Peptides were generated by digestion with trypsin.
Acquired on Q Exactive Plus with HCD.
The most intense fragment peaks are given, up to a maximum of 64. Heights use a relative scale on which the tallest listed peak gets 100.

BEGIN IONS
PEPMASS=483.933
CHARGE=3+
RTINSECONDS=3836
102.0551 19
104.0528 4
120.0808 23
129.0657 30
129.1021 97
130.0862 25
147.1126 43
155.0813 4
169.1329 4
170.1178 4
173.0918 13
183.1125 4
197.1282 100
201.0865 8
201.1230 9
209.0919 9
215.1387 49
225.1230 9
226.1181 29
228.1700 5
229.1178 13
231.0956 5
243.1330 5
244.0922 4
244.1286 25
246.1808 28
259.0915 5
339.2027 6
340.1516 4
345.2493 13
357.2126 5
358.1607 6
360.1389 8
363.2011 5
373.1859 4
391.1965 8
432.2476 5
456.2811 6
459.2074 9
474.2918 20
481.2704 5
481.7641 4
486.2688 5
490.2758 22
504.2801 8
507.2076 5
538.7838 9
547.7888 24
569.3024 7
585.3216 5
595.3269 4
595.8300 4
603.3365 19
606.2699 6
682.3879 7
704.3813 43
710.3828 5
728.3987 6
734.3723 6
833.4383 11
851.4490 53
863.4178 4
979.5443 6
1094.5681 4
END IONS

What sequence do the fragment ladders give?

Charge 3+ and m/z 483.933 put the neutral mass of the precursor at 1448.777 Da.

The y series goes from the C-terminus, and its starting value is water plus a proton (19.018):
y1 147.1126: +128.0948 = K
y2 246.1808: +99.0682 = V
y3 345.2493: +99.0685 = V
y4 474.2918: +129.0425 = E
y5 603.3365: +129.0447 = E
y6 704.3813: +101.0448 = T
y7 851.4490: +147.0677 = F
y8 979.5443: +128.0953 = K
y9 1094.5681: +115.0238 = D
From the end of the y ladder to the whole peptide (MH+): 355.22 = an unread stretch

Together the steps give [gap 355.22]DKFTEEVVK, with each open stretch written as its mass.

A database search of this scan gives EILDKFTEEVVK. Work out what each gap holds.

EIL weighs 355.211, for the gap of 355.22.
Peptide mass: 1448.776 Da (calculated).

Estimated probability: 0.99
Fragment assignments: 102.0551 -> a1, 120.0808 -> immonium F, 129.1021 -> y1-18, 130.0862 -> y1-17, 147.1126 -> y1, 201.1230 -> internal-LD-28, 215.1387 -> a2, 225.1230 -> b2-18, 228.1700 -> y2-18, 229.1178 -> internal-LD, 231.0956 -> internal-TE, 243.1330 -> b2, 244.1286 -> internal-DK, 246.1808 -> y2, 259.0915 -> internal-EE, 340.1516 -> internal-EEV-18, 345.2493 -> y3, 357.2126 -> internal-LDK, 358.1607 -> internal-EEV, 360.1389 -> internal-TEE, 391.1965 -> internal-DKF, 456.2811 -> y4-18, 459.2074 -> internal-TEEV, 474.2918 -> y4, 481.2704 -> y8-18(2+), 481.7641 -> y8-17(2+), 490.2758 -> y8(2+), 504.2801 -> internal-LDKF, 507.2076 -> internal-FTEE, 538.7838 -> y9-18(2+), 547.7888 -> y9(2+), 585.3216 -> y5-18, 595.3269 -> y10-18(2+), 595.8300 -> y10-18(2+) isotope, 603.3365 -> y5, 704.3813 -> y6, 728.3987 -> b6-18, 833.4383 -> y7-18, 851.4490 -> y7, 979.5443 -> y8, 1094.5681 -> y9